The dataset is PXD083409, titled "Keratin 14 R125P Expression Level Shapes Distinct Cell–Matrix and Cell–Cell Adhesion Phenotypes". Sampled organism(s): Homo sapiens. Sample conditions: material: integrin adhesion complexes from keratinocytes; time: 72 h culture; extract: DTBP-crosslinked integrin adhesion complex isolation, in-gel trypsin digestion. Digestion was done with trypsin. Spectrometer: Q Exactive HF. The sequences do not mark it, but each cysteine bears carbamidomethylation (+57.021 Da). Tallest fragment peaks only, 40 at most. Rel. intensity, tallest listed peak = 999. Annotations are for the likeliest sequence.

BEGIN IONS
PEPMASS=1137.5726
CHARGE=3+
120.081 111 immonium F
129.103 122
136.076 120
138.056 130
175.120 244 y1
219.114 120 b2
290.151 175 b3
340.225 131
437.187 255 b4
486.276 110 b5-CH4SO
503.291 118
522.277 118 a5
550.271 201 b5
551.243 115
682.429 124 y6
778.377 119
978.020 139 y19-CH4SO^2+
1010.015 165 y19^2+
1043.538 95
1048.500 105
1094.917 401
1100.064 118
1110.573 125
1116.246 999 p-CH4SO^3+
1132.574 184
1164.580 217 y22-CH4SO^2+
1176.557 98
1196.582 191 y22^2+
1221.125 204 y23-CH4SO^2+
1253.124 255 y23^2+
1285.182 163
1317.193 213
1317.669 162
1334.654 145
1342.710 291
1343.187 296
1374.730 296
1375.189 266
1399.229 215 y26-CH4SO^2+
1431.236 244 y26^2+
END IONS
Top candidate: AFAM[Oxidation]IIDKLEEDINSSM[Oxidation]TNSTAASRPPVTLR (90%)
PTMs: oxidation on M4 and oxidation on M17 | Formula: C144H240N40O51S2 | Cleavages seen: 9 of 30 | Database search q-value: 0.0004 | Protein: Poly(rC)-binding protein 1 (PCBP1, Q15365) | Precursor neutral mass: 3409.696 Da | Order not fixed by the main ion series: A1-F2, I6-K8, E10-D12, I13-R25, P26-L30